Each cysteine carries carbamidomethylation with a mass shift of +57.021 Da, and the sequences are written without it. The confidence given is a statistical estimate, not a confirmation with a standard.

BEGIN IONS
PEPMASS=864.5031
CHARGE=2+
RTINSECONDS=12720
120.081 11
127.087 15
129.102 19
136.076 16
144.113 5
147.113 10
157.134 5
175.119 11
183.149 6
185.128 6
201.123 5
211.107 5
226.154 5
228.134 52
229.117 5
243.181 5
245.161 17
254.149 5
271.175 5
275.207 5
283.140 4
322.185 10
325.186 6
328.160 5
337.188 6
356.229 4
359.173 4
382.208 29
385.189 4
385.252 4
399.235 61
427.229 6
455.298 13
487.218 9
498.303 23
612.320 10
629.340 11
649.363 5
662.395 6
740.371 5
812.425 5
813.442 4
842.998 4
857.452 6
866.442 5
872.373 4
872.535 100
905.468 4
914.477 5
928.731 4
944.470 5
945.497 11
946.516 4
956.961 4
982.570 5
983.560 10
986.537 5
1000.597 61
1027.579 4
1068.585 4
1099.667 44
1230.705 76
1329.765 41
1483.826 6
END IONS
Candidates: {"VQK[+43.0058]VMVQPINLIFR": 0.60, "[+43.0058]-VQKVMVQPINLIFR": 0.40}
Organism: Homo sapiens
Precursor neutral mass: 1726.992 Da
Ions assigned under the best match: 872.535 (y7), 1230.705 (y10), 399.235 (b3), 1000.597 (y8), 228.134 (b2), 1099.667 (y9), 1329.765 (y11), 382.208 (b3-17), 498.303 (b4), 175.119 (y1), 120.081 (imm F), 629.340 (b5), 322.185 (y2), 983.560 (y8-17), 612.320 (b5-17), 325.186 (internal VQP), 662.395 (y5), 1483.826 (y12-17), 271.175 (internal K[+43.0058]V), 243.181 (internal K[+43.0058]V-28), 211.107 (b2-17), 359.173 (internal MVQ)

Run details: Source organism: Homo sapiens. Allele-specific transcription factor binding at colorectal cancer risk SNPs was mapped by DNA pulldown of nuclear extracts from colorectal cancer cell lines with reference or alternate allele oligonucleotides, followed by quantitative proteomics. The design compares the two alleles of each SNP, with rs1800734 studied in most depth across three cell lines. Recorded for this sample: strain: LoVo. The peptides result from digestion with trypsin. Precursors were fragmented using HCD.